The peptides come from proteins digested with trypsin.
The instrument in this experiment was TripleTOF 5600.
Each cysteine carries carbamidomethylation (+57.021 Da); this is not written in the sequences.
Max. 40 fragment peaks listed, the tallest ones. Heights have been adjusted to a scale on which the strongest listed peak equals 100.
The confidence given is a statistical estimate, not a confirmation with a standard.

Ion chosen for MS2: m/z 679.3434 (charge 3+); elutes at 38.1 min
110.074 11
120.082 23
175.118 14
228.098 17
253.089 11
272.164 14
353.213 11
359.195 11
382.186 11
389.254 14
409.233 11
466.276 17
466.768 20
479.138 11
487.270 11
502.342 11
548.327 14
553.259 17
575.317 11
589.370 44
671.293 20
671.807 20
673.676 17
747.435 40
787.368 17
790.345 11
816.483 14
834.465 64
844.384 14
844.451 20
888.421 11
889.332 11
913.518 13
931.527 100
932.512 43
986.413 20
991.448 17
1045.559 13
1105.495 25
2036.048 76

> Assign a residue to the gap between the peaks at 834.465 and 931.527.
Taking the difference yields 97.062, in agreement with proline (P), residue mass 97.053.

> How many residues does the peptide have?
19 residues long.

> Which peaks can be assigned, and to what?
175.118 y(1) | 389.254 y(3) | 502.342 y(4) | 589.370 y(5) | 747.435 y(7) | 834.465 y(8) | 931.527 y(9) | 1045.559 y(10) | 787.368 b(7) | 844.384 b(8) | 991.448 b(9) | 1105.495 b(10) | 553.259 b(10)^2 | 913.518 y(9)-H2O | 673.676 precursor-NH3^3 | 359.195 int. SASL | 120.082 F immonium

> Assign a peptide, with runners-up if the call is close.
  M(ox)EGKPVEGFNPSSASLLTR (prob. 99%)

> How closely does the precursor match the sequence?
The calculated m/z equals 679.3421; accordingly, the error equals +1.9 ppm.

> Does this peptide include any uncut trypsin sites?
No.

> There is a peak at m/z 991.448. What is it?
m/z 991.448: b(9), the first 9 residues (MEGKPVEGF), charge 1+.